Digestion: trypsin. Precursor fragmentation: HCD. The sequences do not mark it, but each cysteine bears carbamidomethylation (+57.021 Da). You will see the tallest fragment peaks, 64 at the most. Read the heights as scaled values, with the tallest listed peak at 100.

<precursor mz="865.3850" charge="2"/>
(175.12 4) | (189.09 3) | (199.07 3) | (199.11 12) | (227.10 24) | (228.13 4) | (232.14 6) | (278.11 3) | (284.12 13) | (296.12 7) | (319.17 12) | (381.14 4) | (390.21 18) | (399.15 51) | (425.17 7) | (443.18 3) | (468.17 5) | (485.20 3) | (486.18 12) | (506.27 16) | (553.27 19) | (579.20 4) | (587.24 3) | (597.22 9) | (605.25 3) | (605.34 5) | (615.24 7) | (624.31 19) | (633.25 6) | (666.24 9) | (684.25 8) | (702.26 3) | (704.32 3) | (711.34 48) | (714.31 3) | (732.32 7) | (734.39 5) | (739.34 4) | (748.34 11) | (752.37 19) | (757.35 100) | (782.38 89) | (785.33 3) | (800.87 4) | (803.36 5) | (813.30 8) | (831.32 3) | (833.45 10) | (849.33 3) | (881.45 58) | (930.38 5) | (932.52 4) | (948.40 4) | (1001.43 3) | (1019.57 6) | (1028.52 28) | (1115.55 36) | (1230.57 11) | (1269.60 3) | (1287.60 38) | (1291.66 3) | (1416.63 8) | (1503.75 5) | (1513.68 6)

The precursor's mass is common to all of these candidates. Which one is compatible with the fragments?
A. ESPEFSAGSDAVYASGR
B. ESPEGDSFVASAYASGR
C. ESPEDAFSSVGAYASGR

Choice B (ESPEGDSFVASAYASGR). b and y ion matches: 11 for A, 21 for B and 12 for C.

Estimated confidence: 99%
Fragment assignments:
175.12: y1
189.09: a2
199.07: b2-H2O
199.11: internal PE-CO
227.10: internal PE
232.14: y2
284.12: internal PEG
296.12: b3-H2O
319.17: y3
390.21: y4
399.15: internal PEGD
425.17: b4-H2O
443.18: b4
486.18: internal PEGDS
553.27: y5
597.22: b6-H2O
624.31: y6
633.25: internal PEGDSF
684.25: b7-H2O
702.26: b7
711.34: y7
748.34: y15-H2O++
757.35: y15++
782.38: y8
800.87: y16++
831.32: b8-H2O
849.33: b8
881.45: y9
930.38: b9-H2O
948.40: b9
1001.43: b10-H2O
1028.52: y10
1115.55: y11
1230.57: y12
1287.60: y13
1416.63: y14
1513.68: y15